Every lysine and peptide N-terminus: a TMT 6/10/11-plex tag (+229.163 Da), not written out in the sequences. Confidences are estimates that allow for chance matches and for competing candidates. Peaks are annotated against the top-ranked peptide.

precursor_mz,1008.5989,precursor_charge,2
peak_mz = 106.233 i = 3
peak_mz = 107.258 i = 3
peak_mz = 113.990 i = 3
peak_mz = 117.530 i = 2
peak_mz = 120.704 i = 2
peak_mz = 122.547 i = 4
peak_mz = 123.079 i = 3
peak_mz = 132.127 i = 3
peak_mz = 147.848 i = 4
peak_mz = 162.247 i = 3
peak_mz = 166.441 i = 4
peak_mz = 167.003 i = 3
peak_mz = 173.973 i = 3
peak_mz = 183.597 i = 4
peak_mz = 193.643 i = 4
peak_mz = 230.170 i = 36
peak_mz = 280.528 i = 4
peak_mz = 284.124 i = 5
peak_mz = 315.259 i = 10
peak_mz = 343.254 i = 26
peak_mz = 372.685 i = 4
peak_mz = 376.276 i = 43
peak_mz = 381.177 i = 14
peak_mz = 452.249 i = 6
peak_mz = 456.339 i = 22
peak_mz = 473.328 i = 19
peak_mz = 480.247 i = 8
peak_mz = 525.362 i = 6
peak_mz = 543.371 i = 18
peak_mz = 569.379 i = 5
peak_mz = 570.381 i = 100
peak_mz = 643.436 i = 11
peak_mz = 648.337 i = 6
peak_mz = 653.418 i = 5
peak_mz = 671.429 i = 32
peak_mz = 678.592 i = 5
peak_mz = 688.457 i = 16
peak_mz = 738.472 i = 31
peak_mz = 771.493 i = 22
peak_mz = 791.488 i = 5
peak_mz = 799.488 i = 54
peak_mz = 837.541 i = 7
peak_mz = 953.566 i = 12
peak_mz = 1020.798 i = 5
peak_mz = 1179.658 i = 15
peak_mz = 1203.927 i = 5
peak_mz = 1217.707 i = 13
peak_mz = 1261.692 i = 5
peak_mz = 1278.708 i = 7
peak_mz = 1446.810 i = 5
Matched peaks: 376.276 -> y1 +K | 473.328 -> y2 +P | 570.381 -> y3 +P | 738.472 -> y5 +PA | 837.541 -> y6 +V | 1217.707 -> y10 | 343.254 -> b1 +L | 456.339 -> b2 +L | 543.371 -> b3 +S | 671.429 -> b4 +Q | 799.488 -> b5 +Q | 953.566 -> b7 +PG | 1179.658 -> b9 +PE | 1446.810 -> b12 +VPA | 525.362 -> b3-H2O | 653.418 -> b4-H2O | 1261.692 -> b10-NH3 | 315.259 -> a1 | 643.436 -> a4 | 771.493 -> a5 | 284.124 -> internal GPE | 381.177 -> internal PGPE | 480.247 -> internal PGPEV | 230.170 -> whole tag
Leading candidate: LLSQQPGPEVPAPPK [near certain, 99%]
PTMs: only the fixed ones | Chemical formula: C87[13C]8H156N20[15N]2O25 | Theoretical neutral mass: 2015.1821 Da | Error: +0.6 ppm | Bond coverage: 11 of 14

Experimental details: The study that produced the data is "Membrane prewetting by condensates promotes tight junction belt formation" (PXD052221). The sample was obtained from Canis lupus familiaris. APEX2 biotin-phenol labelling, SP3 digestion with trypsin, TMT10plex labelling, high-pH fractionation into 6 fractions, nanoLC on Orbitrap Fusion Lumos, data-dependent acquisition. Sample details: strain: MDCK-II. The sample was digested using trypsin. Spectrometer: Orbitrap Fusion Lumos.